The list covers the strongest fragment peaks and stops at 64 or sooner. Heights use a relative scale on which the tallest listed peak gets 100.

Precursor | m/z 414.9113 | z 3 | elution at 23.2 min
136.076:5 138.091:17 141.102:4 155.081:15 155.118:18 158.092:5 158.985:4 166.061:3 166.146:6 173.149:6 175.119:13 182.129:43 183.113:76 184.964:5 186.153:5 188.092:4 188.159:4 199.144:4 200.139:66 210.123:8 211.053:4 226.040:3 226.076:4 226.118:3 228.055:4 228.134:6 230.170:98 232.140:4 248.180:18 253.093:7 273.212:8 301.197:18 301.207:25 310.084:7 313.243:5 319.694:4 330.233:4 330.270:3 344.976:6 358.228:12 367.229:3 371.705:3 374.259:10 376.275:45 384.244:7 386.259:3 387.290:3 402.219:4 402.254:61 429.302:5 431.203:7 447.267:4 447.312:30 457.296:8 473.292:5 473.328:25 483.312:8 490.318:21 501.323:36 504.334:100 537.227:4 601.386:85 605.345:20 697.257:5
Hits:
- [TMT6plex]-ATVHDNK[TMT6plex] (very strong, 99%)
Elemental formula: C48[13C]8H93N13[15N]2O16 | Monoisotopic mass: 1241.7134 Da | Precursor mass error: -1.1 ppm | Bonds covered: 6 of 6 | Protein match: Filamin-B (Flnb, Q80X90) | Residues: 1566-1572 | Taxon: Mus musculus | Measured neutral mass: 1241.712 Da | Residues whose order the peaks leave open: none
Assigned peaks:
136.076 5 unassigned
138.091 17 unassigned
141.102 4 unassigned
155.081 15 unassigned
155.118 18 unassigned
158.092 5 unassigned
158.985 4 unassigned
166.061 3 unassigned
166.146 6 unassigned
173.149 6 unassigned
175.119 13 unassigned
182.129 43 unassigned
183.113 76 unassigned
184.964 5 unassigned
186.153 5 unassigned
188.092 4 unassigned
188.159 4 unassigned
199.144 4 unassigned
200.139 66 unassigned
210.123 8 unassigned
211.053 4 unassigned
226.040 3 unassigned
226.076 4 unassigned
226.118 3 unassigned
228.055 4 unassigned
228.134 6 unassigned
230.170 98 whole tag
232.140 4 unassigned
248.180 18 unassigned
253.093 7 unassigned
273.212 8 a1
301.197 18 unassigned
301.207 25 b1
310.084 7 unassigned
313.243 5 unassigned
319.694 4 b4^2
330.233 4 unassigned
330.270 3 unassigned
344.976 6 unassigned
358.228 12 unassigned
367.229 3 unassigned
371.705 3 y4^2
374.259 10 a2
376.275 45 y1
384.244 7 b2-H2O
386.259 3 unassigned
387.290 3 unassigned
402.219 4 unassigned
402.254 61 b2
429.302 5 unassigned
431.203 7 unassigned
447.267 4 unassigned
447.312 30 unassigned
457.296 8 unassigned
473.292 5 y2-NH3
473.328 25 a3
483.312 8 b3-H2O
490.318 21 y2
501.323 36 b3
504.334 100 unassigned
537.227 4 unassigned
601.386 85 unassigned
605.345 20 y3
697.257 5 unassigned

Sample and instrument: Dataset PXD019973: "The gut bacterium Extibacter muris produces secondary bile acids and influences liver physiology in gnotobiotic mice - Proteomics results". The sample was sourced from Mus musculus. Recorded for this sample: material: liver. Enzyme: trypsin. Data were collected on Q Exactive HF.